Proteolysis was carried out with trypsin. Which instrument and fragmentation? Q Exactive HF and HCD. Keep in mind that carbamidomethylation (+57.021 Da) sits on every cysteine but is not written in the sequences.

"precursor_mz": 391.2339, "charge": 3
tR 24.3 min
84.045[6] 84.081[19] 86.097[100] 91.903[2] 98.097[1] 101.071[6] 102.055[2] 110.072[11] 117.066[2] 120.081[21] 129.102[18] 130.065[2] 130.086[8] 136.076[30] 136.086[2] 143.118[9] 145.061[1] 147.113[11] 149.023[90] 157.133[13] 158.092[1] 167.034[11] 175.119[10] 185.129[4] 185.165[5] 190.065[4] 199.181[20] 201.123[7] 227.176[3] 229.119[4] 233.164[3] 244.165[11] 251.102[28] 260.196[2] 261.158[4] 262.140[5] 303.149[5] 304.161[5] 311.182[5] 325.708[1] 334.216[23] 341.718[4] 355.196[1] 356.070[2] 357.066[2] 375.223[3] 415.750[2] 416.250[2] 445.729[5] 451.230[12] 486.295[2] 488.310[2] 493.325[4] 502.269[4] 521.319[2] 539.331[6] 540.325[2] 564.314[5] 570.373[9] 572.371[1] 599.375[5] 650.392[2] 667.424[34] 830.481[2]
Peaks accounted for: [(147.113, "y(1) +K"), (260.196, "y(2) +L"), (570.373, "y(5) +GRP"), (667.424, "y(6) +P"), (334.216, "y(6)(2+)"), (830.481, "y(7) +Y"), (415.750, "y(7)(2+)"), (227.176, "b(2) +LL"), (129.102, "y(1)-H2O"), (130.086, "y(1)-NH3"), (650.392, "y(6)-NH3"), (199.181, "a(2)"), (311.182, "PGR internal"), (521.319, "PGRPL internal"), (84.081, "immonium K-NH3"), (86.097, "immonium L/I"), (136.076, "immonium Y")]
Interpretation: LLDYPGRPLK
Probability: 0.99
Mods: none | Molecular formula: C55H90N14O14 | Theoretical neutral mass: 1170.6761 Da | Precursor error: +3.2 ppm | Matched intensity: 46% | Cleavages seen: 6 of 9 | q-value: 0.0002 | Observed mass: 1170.680 Da